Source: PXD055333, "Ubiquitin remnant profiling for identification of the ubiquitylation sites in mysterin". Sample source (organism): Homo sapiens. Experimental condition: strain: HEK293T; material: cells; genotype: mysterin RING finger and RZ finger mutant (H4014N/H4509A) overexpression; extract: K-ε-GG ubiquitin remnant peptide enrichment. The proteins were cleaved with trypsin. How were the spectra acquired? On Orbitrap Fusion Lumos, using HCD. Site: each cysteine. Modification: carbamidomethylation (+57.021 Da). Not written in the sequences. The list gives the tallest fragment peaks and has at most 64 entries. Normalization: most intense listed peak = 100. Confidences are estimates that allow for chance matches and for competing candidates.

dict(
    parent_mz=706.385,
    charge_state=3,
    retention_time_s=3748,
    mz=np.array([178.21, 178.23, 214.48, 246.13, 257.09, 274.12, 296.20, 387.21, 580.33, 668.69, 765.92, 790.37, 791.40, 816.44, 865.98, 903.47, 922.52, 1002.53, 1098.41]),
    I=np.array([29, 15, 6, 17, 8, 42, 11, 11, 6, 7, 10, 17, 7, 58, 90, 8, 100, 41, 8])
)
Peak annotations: [(922.52, "y15^2"), (865.98, "y14^2"), (816.44, "y13^2"), (274.12, "b2"), (1002.53, "y16^2"), (246.13, "a2"), (387.21, "b3"), (765.92, "y12^2"), (668.69, "y16^3"), (580.33, "y10^2")]
Best candidate: ICIVTK(+114.04)EGIREETVSLR - 0.90
Mods: a diglycine remnant of ubiquitin on K6
Calculated monoisotopic mass: 2116.1310 Da
Neutral mass: 2116.133 Da